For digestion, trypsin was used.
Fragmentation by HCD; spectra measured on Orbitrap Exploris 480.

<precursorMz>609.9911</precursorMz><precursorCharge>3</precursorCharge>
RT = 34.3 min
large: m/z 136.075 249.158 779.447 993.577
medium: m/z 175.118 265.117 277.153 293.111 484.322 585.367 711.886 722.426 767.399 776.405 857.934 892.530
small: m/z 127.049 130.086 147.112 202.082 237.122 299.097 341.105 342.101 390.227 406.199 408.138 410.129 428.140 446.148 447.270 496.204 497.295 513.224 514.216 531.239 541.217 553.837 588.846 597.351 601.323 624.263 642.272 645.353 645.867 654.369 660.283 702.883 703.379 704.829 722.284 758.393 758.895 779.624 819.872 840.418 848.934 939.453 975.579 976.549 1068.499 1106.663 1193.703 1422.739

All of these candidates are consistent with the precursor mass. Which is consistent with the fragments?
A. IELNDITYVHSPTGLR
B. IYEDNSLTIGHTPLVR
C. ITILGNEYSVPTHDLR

Option: B; peptide: IYEDNSLTIGHTPLVR.

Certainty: firm, 99%
Fragment matches: 136.075 immonium Y; 249.158 a2; 779.447 y7; 993.577 y9; 776.405 y14^2; 892.530 y8; 484.322 y4; 711.886 y13^2; 857.934 y15^2; 277.153 b2; 767.399 y14-H2O^2; 585.367 y5; 722.426 y6; 175.118 y1; 265.117 internal YE-CO; 293.111 internal YE; 654.369 y12^2; 497.295 y9^2; 1106.663 y10; 848.934 y15-H2O^2; 1193.703 y11; 390.227 y7^2; 446.148 internal EDNS; 597.351 y11^2; 553.837 y10^2; 976.549 y9-NH3; 406.199 b3; 202.082 internal NS; 702.883 y13-H2O^2; 408.138 internal YED